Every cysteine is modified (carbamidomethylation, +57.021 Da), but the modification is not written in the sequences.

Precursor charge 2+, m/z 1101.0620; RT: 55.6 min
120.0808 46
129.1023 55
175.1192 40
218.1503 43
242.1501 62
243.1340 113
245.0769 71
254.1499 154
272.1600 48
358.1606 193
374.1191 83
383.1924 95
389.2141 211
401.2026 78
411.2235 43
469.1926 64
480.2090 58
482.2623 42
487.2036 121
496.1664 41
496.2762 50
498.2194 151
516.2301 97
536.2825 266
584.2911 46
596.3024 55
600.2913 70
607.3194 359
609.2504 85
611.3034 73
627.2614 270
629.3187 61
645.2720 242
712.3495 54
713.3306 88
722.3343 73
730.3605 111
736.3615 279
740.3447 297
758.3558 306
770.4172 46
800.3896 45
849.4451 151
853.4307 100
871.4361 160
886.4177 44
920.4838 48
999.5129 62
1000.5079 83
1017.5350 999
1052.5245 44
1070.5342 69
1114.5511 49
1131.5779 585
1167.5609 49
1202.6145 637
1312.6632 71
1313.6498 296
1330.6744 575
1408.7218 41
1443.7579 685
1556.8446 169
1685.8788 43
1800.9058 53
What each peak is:
m/z 120.0808: imm F
m/z 129.1023: y1-H2O+
m/z 218.1503: y2+
m/z 242.1501: int(IQ)
m/z 243.1340: int(LE)
m/z 245.0769: int(ED)
m/z 254.1499: b3-H2O+
m/z 272.1600: b3+
m/z 358.1606: int(LED)
m/z 374.1191: int(EDQ(deam))
m/z 383.1924: b4-H2O+
m/z 389.2141: y4+
m/z 401.2026: b4+
m/z 411.2235: int(PALE)
m/z 482.2623: int(PALEA)
m/z 487.2036: int(LEDQ(deam))
m/z 498.2194: b5-H2O+
m/z 516.2301: b5+
m/z 536.2825: y5+
m/z 607.3194: y6+
m/z 627.2614: b6-H2O+
m/z 645.2720: b6+
m/z 730.3605: a7+
m/z 736.3615: y7+
m/z 740.3447: b7-H2O+
m/z 758.3558: b7+
m/z 770.4172: y15-NH3++
m/z 849.4451: y8+
m/z 853.4307: b8-H2O+
m/z 871.4361: b8+
m/z 920.4838: y9+
m/z 1000.5079: y10-NH3+
m/z 1017.5350: y10+
m/z 1052.5245: b10-H2O+
m/z 1070.5342: b10+
m/z 1114.5511: y11-NH3+
m/z 1131.5779: y11+
m/z 1167.5609: b11-NH3+
m/z 1202.6145: y12+
m/z 1312.6632: y13-H2O+
m/z 1313.6498: y13-NH3+
m/z 1330.6744: y13+
m/z 1443.7579: y14+
m/z 1556.8446: y15+
m/z 1685.8788: y16+
m/z 1800.9058: y17+
Call: GTLEDQ(deam)IIQANPALEAFGNAK (0.99)
Mods: deamidation on Q6 | Molecular formula: C96H153N25O34 | Monoisotopic mass: 2200.1012 Da | Precursor error: +3.8 ppm | Bond coverage: 16 of 20

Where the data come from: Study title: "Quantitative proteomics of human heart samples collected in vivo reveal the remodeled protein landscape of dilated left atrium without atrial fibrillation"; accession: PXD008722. Sample from Homo sapiens. Sample details: material: right atrium biopsy; clinical group: mitral valve regurgitation; fraction: 10. Protease for the digest: trypsin. Recorded with HCD fragmentation (instrument: Q Exactive).